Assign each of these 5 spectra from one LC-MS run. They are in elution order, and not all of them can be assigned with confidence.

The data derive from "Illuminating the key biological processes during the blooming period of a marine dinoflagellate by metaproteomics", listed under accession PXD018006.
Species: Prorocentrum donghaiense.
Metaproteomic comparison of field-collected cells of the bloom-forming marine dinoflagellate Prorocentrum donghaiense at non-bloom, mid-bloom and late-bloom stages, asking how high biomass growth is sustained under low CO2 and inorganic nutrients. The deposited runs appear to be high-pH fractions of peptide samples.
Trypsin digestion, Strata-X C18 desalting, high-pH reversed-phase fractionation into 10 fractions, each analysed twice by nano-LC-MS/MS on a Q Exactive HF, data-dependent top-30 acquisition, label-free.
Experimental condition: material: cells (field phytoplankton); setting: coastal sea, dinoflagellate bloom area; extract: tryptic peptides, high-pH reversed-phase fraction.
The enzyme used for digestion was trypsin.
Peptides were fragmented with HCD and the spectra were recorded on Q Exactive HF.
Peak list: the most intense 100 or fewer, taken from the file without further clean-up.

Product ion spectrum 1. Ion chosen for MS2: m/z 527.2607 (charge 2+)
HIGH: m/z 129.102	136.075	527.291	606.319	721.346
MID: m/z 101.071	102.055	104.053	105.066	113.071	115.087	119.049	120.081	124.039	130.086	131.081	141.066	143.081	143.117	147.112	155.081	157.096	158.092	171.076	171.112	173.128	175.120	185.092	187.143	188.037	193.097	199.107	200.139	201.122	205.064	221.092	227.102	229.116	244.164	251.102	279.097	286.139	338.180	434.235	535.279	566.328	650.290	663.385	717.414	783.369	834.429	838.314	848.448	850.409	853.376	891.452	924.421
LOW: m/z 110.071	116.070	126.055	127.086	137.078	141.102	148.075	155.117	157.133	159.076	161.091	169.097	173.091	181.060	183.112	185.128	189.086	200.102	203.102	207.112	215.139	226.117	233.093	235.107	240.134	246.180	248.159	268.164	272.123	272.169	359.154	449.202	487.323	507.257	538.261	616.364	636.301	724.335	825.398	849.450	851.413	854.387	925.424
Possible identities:
* GM[Oxidation]MTEQIVK isolated at M+1 (strong)
Ion assignments: {"101.071": "Imm-Q", "102.055": "Imm-E", "104.053": "Imm-M", "129.102": "y1-H2O", "130.086": "y1-NH3", "141.066": "b2-CH4SO", "147.112": "y1", "205.064": "b2", "244.164": "y4^2", "246.180": "y2", "487.323": "y4", "616.364": "y5", "717.414": "y6", "848.448": "y7", "849.450": "y7 isotope"}

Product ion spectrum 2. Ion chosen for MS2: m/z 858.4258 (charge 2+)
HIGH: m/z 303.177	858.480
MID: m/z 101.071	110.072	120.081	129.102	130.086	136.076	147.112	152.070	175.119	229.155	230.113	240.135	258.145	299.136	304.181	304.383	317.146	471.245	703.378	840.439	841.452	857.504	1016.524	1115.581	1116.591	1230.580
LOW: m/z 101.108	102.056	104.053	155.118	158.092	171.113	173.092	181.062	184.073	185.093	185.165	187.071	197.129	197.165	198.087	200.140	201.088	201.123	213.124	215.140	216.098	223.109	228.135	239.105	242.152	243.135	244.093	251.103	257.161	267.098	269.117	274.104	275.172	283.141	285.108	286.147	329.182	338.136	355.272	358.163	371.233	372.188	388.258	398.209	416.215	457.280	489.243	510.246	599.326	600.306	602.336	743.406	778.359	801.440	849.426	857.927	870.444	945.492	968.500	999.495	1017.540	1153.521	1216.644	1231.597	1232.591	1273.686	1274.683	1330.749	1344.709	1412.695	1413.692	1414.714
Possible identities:
* KENIDFQHTIADQR isolated at M+1 (very strong)
Ion assignments: {"101.071": "Imm-Q", "101.108": "a1", "102.056": "Imm-E", "110.072": "Imm-H", "120.081": "Imm-F", "158.092": "y1-NH3", "175.119": "y1", "240.135": "b2-H2O", "258.145": "b2", "286.147": "y2-NH3", "303.177": "y2", "304.181": "y2 isotope", "372.188": "b3", "489.243": "y4", "600.306": "b5", "602.336": "y5", "703.378": "y6", "840.439": "y7", "849.426": "p-NH3^2", "968.500": "y8", "1115.581": "y9", "1116.591": "y9 isotope", "1230.580": "y10", "1412.695": "b12", "1413.692": "b12 isotope"}

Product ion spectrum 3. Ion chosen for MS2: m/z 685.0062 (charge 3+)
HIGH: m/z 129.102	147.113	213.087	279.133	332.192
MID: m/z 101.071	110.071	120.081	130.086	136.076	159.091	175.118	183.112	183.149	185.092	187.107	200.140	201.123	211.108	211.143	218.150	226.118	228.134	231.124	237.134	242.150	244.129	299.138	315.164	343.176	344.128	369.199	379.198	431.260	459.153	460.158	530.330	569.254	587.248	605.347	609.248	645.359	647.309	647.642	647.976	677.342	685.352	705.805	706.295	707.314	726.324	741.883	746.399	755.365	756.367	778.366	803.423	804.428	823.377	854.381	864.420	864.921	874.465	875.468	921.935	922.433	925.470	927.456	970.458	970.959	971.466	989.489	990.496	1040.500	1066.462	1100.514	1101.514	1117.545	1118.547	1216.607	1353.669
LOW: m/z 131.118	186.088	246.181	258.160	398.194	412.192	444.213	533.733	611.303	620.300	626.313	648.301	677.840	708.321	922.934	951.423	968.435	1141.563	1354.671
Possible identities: unidentified

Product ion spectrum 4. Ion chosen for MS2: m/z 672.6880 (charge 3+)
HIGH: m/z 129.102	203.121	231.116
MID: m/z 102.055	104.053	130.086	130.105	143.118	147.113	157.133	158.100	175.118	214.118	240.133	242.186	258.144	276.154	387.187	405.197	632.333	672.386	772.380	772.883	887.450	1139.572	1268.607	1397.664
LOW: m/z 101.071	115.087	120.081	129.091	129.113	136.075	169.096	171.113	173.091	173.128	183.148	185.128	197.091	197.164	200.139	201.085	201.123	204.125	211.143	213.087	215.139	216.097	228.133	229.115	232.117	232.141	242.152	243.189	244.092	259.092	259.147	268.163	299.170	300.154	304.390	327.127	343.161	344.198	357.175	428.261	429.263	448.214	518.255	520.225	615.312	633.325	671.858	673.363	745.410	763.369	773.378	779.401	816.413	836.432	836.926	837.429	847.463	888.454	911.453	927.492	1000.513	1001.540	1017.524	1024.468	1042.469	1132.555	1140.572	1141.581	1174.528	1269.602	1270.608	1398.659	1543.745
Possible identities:
* MVLKPDNTVRVEIDEEK isolated at M+1 (very strong)
Ion assignments: {"102.055": "Imm-E", "104.053": "Imm-M", "129.102": "y1-H2O", "129.113": "Imm-R", "130.086": "y1-NH3", "130.105": "y1-H2O isotope", "147.113": "y1", "203.121": "a2", "204.125": "a2 isotope", "228.133": "b4-NH3^2", "231.116": "b2", "232.117": "b2 isotope", "258.144": "y2-H2O", "259.147": "y2-H2O isotope", "276.154": "y2", "327.127": "internal-PDN", "344.198": "b3", "387.187": "y3-H2O", "405.197": "y3", "520.225": "y4", "763.369": "y13-H2O^2", "772.380": "y13^2", "772.883": "y13^2 isotope", "836.432": "y14^2", "836.926": "y14^2 isotope", "837.429": "y14^2 2nd isotope", "1017.524": "y8", "1543.745": "y13"}

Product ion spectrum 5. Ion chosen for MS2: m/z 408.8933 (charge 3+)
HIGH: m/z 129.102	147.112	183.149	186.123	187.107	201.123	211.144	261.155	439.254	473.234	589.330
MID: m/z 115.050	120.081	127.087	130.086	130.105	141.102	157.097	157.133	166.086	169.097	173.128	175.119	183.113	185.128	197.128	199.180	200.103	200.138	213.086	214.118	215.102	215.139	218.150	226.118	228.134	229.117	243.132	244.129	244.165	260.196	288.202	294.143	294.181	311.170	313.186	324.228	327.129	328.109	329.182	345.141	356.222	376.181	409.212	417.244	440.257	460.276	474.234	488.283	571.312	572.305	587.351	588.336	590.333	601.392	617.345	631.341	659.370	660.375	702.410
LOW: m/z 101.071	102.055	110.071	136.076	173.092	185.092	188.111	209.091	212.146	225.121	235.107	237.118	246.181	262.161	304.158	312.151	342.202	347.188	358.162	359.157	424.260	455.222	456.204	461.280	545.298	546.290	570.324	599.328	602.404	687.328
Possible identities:
* NVPLIDVPDNK isolated at M+1 (very strong)
Ion assignments: {"129.102": "y1-H2O", "130.086": "y1-NH3", "130.105": "y1-H2O isotope", "147.112": "y1", "186.123": "a2", "214.118": "b2", "237.118": "y4^2", "244.129": "y2-NH3", "261.155": "y2", "262.161": "y2 isotope", "294.143": "b3-NH3", "311.170": "b3", "324.228": "internal-PLI", "327.129": "internal-PDN", "342.202": "internal-LID", "359.157": "y3-NH3", "376.181": "y3", "439.254": "internal-PLID", "440.257": "internal-PLID isotope", "455.222": "y4-H2O", "456.204": "y4-NH3", "473.234": "y4", "474.234": "y4 isotope", "572.305": "y5", "687.328": "y6"}